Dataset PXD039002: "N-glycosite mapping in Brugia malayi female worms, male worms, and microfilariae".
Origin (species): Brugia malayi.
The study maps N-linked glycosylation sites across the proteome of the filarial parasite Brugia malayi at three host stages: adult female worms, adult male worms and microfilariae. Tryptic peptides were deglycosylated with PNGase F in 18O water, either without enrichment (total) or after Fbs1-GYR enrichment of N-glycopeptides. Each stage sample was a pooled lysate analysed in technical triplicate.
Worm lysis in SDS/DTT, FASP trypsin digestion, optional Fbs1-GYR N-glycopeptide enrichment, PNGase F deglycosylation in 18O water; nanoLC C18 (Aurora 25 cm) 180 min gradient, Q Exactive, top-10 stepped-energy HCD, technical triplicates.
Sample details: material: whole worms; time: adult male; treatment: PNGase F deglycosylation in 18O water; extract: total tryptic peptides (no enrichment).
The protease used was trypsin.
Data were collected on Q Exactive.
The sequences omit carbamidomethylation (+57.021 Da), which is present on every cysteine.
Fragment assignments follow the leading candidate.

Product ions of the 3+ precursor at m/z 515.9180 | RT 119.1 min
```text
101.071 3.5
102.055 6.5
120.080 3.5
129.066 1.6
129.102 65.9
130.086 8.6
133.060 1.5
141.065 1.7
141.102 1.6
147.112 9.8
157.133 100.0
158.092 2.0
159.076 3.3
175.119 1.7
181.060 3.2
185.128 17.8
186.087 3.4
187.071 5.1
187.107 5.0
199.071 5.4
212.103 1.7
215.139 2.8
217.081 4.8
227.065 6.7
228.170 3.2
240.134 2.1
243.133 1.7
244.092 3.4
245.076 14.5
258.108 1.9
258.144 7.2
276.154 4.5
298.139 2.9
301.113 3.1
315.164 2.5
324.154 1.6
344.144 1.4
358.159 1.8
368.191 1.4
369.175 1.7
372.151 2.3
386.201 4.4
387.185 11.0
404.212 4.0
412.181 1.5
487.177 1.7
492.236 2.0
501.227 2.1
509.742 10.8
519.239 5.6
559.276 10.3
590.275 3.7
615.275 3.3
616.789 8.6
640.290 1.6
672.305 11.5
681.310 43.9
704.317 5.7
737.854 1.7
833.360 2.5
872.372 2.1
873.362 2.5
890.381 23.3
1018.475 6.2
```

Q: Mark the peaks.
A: 101.07 [immonium Q] | 102.06 [immonium E] | 129.10 [y1-H2O] | 130.09 [y1-NH3] | 147.11 [y1] | 157.13 [a2] | 158.09 [int NA-CO] | 159.08 [int GE-CO] | 185.13 [b2] | 186.09 [int NA] | 187.07 [int GE] | 215.14 [int IE-CO] | 217.08 [int ED-CO] | 227.07 [int ED-H2O] | 228.17 [int VK] | 243.13 [int IE] | 244.09 [int EN] | 245.08 [int ED] | 258.11 [int QE] | 258.14 [y2-H2O] | 276.15 [y2] | 301.11 [int GEN] | 315.16 [int KGE] | 344.14 [int EDV] | 358.16 [int IED] | 372.15 [int GENA] | 386.20 [y3-H2O] | 387.19 [y3-NH3] | 404.21 [y3] | 492.24 [y13+++] | 501.23 [y4-H2O] | 509.74 [y9++] | 519.24 [y4] | 559.28 [y10++] | 590.28 [y5] | 616.79 [y11++] | 672.31 [y12-H2O++] | 681.31 [y12++] | 704.32 [y6] | 737.85 [y13++] | 833.36 [y7] | 872.37 [y8-H2O] | 873.36 [y8-NH3] | 890.38 [y8] | 1018.48 [y9]

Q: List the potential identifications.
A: AIEDVKGENADQEK, probability 99%